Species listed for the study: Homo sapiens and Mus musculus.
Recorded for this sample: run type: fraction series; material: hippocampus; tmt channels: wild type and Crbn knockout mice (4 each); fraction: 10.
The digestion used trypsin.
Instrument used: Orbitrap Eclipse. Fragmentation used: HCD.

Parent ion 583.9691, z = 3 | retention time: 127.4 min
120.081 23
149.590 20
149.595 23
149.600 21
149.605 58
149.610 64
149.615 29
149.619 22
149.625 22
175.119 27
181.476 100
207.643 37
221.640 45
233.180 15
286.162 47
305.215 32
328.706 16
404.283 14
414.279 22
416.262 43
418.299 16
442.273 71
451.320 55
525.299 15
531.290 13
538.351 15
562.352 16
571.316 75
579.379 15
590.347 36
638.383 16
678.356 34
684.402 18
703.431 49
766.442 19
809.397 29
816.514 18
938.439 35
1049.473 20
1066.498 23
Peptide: [TMTpro]-HEIQEMFDQLR (very strong, 99%)
Formula: C70[13C]7H121N19[15N]2O23S | Theoretical neutral mass: 1748.8840 Da | Explained intensity: 44% | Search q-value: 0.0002 | Precursor neutral mass: 1748.885 Da | Residues whose order the peaks leave open: Q9-L10
Peak identities: 175.119 = y1, 416.262 = y3, 531.290 = y4, 678.356 = y5, 809.397 = y6, 938.439 = y7, 1066.498 = y8, 442.273 = b1, 221.640 = b1++, 571.316 = b2, 286.162 = b2++, 684.402 = b3, 1049.473 = y8-NH3, 414.279 = a1, 120.081 = immonium F, 305.215 = tag ion